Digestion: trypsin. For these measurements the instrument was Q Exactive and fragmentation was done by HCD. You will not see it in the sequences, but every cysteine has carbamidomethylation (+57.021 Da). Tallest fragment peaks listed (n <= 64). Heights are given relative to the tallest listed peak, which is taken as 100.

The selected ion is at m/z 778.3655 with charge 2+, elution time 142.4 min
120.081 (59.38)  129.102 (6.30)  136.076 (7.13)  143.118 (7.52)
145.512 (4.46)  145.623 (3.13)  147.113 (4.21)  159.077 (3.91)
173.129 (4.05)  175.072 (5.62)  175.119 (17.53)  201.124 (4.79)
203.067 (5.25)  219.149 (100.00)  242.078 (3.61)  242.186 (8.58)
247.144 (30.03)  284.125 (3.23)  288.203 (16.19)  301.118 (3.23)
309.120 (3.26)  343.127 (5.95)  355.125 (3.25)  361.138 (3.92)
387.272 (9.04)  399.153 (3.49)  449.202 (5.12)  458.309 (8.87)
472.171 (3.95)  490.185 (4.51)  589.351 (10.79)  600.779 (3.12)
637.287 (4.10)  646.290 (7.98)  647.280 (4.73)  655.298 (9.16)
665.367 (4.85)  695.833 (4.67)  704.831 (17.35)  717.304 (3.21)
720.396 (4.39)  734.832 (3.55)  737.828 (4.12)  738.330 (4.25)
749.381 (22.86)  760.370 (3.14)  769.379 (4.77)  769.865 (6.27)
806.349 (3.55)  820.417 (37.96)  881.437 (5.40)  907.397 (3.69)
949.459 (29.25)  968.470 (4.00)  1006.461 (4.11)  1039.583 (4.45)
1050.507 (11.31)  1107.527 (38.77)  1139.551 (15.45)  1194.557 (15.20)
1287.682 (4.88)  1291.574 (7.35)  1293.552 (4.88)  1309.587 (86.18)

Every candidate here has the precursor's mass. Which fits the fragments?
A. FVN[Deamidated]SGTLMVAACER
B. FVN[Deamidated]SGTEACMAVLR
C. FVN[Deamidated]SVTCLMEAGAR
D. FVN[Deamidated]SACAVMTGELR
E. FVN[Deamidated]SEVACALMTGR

Which one? B, FVN[Deamidated]SGTEACMAVLR.

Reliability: near certain, 99%
Marked peaks:
imm. F 120.081
GT internal 159.077
N[Deamidated]S-CO internal 175.072
y_1 175.119
N[Deamidated]S internal 203.067
a_2 219.149
b_2 247.144
y_2 288.203
N[Deamidated]SGT internal 361.138
y_3 387.272
b_4 449.202
y_4 458.309
y_5 589.351
y_12-H2O(2+) 646.290
y_12(2+) 655.298
y_13-H2O(2+) 695.833
y_13(2+) 704.831
y_6 749.381
y_7 820.417
y_8 949.459
y_9 1050.507
y_10 1107.527
y_11 1194.557
y_12-H2O 1291.574
y_12 1309.587